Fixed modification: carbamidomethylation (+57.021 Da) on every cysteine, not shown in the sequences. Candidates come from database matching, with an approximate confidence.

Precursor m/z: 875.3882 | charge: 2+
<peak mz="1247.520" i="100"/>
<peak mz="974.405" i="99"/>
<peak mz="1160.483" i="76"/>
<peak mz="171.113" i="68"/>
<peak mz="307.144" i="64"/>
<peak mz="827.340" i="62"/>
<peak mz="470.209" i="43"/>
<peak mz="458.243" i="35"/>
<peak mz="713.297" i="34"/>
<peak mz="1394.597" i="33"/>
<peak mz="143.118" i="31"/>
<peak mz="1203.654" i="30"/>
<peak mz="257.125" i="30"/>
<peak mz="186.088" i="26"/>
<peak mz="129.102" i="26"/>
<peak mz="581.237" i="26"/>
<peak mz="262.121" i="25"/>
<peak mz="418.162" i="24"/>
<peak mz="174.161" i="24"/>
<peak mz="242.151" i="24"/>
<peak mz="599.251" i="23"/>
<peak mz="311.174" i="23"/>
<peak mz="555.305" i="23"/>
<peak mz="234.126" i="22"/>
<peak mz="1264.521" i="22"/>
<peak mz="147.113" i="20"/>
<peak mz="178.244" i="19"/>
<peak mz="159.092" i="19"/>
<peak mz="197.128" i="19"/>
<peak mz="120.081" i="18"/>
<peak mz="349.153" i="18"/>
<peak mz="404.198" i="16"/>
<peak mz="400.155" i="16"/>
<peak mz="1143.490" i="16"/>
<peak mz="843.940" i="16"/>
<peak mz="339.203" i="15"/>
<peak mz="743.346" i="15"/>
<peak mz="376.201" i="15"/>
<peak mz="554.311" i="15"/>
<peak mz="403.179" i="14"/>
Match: VAANFSWFNNEYCK (almost certain, 99%)
Elemental formula: C80H108N20O23S; Theoretical neutral mass: 1748.7617 Da; Neutral mass: 1748.762 Da
Fragment assignments: 147.113 (y1) | 307.144 (y2) | 470.209 (y3) | 599.251 (y4) | 713.297 (y5) | 827.340 (y6) | 974.405 (y7) | 1160.483 (y8) | 1247.520 (y9) | 1394.597 (y10) | 171.113 (b2) | 242.151 (b3) | 129.102 (y1-H2O) | 581.237 (y4-H2O) | 143.118 (a2) | 186.088 (int(AN)) | 234.126 (int(NF-CO)) | 257.125 (int(AAN)) | 262.121 (int(NF)) | 349.153 (int(NFS)) | 120.081 (immonium F) | 159.092 (immonium W)

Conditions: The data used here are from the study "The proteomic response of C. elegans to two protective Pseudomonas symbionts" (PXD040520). The sample was prepared from Caenorhabditis elegans. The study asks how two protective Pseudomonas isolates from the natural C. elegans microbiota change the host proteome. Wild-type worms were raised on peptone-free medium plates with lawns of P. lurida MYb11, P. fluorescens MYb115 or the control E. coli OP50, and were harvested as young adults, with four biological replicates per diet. Sample conditions: material: whole body; genotype: wild type; treatment: Escherichia coli OP50 (control); time: 12 h post L4 (young adult); medium: peptone-free medium plates. Proteins were digested with trypsin. Measured on Orbitrap Fusion Lumos (HCD).